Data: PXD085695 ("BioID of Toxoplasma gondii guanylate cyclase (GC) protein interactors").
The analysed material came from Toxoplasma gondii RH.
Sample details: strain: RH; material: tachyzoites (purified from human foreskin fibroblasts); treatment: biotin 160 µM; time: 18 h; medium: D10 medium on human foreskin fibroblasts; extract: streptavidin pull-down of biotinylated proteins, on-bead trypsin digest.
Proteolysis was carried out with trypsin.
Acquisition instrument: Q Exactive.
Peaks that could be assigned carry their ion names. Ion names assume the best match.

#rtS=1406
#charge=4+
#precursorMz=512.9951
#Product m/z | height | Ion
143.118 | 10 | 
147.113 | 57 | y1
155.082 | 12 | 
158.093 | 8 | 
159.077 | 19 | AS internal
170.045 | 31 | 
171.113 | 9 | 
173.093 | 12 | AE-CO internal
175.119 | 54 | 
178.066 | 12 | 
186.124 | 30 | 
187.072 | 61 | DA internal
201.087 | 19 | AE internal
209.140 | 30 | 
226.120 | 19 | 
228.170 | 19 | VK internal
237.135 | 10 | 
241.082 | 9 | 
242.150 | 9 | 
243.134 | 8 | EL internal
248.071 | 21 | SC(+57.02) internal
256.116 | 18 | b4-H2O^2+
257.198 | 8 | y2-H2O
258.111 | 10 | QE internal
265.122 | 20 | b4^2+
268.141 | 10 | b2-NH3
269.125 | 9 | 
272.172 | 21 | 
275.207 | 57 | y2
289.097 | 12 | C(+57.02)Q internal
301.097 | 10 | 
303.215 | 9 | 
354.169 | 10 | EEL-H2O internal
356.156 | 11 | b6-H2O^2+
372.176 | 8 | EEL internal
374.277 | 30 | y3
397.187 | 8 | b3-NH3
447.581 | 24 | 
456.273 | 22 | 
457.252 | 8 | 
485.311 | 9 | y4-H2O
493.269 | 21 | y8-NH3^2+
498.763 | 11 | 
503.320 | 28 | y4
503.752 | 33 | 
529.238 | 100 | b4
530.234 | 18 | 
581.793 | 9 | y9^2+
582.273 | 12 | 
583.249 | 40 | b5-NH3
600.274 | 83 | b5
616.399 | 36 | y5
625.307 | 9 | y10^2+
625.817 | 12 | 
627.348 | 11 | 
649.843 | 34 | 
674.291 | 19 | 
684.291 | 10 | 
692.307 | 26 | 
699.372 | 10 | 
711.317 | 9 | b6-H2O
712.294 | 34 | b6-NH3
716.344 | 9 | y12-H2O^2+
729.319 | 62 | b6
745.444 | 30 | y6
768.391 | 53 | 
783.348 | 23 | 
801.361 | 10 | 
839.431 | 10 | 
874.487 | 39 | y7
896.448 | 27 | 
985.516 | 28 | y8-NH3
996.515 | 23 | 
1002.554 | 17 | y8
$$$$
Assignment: QREDAEASC(+57.02)QEELEVKK (0.99)
Mods: carbamidomethylation on C9
Chemical formula: C82H137N25O34S
Matched intensity: 59%
Backbone bonds with an ion: 13 of 16
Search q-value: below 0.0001
Source protein: Cleft lip and palate transmembrane protein 1 (Clptm1) protein (BN1205_105140, B6KVA6)
Residues: 601-617
Observed mass: 2047.951 Da
Residues whose order the peaks leave open: Q1-D4